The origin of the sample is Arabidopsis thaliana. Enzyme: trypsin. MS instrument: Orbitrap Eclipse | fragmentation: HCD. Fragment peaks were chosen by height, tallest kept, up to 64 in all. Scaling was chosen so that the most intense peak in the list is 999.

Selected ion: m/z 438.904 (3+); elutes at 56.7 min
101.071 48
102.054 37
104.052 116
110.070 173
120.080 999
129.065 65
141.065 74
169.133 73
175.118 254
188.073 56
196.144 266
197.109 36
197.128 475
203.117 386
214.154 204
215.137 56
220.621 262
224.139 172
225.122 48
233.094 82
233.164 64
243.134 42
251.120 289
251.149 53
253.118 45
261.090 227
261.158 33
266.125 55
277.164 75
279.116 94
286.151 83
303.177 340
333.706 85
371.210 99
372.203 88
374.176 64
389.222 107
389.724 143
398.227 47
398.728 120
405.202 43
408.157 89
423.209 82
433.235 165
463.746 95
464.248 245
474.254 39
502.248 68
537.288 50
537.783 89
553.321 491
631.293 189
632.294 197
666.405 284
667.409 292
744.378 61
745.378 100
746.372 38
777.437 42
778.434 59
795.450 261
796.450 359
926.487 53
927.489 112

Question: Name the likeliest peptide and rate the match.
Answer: QLFMELLHQR
How sure: 99%

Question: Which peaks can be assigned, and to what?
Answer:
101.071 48 a1
102.054 37 imm E
104.052 116 imm M
110.070 173 imm H
120.080 999 imm F
129.065 65 ?
141.065 74 ?
169.133 73 ?
175.118 254 y1
188.073 56 ?
196.144 266 ?
197.109 36 ?
197.128 475 ?
203.117 386 ?
214.154 204 a2
215.137 56 internal-EL-CO
220.621 262 y3(2+)
224.139 172 b2-H2O
225.122 48 b2-NH3
233.094 82 internal-ME-CO
233.164 64 internal-LF-CO
243.134 42 internal-EL
251.120 289 internal-FM-CO
251.149 53 internal-LH
253.118 45 ?
261.090 227 internal-ME
261.158 33 internal-LF
266.125 55 internal-HQ
277.164 75 y4(2+)
279.116 94 internal-FM
286.151 83 y2-NH3
303.177 340 y2
333.706 85 y5(2+)
371.210 99 b3-H2O
372.203 88 ?
374.176 64 internal-MEL
389.222 107 b3
389.724 143 ?
398.227 47 y6(2+)
398.728 120 ?
405.202 43 ?
408.157 89 internal-FME
423.209 82 y3-NH3
433.235 165 prec-NH3(3+)
463.746 95 y7(2+)
464.248 245 ?
474.254 39 ?
502.248 68 b4-H2O
537.288 50 y8(2+)
537.783 89 ?
553.321 491 y4
631.293 189 b5-H2O
632.294 197 ?
666.405 284 y5
667.409 292 ?
744.378 61 b6-H2O
745.378 100 ?
746.372 38 ?
777.437 42 y6-H2O
778.434 59 ?
795.450 261 y6
796.450 359 ?
926.487 53 y7
927.489 112 ?